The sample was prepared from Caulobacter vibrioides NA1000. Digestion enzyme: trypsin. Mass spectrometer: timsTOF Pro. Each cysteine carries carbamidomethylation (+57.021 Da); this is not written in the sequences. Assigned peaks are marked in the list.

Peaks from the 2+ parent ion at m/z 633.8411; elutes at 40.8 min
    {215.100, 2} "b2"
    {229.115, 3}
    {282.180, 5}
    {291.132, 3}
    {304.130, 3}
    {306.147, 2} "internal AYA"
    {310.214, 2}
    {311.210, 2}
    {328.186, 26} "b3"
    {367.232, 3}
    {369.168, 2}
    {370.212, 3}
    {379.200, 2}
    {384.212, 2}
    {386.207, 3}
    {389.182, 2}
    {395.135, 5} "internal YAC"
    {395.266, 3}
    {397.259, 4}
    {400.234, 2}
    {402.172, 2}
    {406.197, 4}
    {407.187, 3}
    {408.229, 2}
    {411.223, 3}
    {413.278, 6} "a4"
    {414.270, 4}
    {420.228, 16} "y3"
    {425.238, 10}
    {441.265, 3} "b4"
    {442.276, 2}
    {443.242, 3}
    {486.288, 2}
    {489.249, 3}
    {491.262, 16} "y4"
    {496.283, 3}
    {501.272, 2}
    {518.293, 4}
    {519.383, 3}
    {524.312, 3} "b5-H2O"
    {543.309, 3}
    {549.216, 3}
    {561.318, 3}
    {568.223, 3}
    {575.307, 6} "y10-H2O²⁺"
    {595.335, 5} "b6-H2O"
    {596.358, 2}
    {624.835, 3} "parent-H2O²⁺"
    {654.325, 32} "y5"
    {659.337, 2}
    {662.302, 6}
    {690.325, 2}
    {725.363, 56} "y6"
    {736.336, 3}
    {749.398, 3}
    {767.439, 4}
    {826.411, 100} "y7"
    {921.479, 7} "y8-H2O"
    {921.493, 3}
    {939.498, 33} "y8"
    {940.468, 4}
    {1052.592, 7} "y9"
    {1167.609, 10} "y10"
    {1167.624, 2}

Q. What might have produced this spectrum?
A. VDLLTAYACLK
ID confidence: firm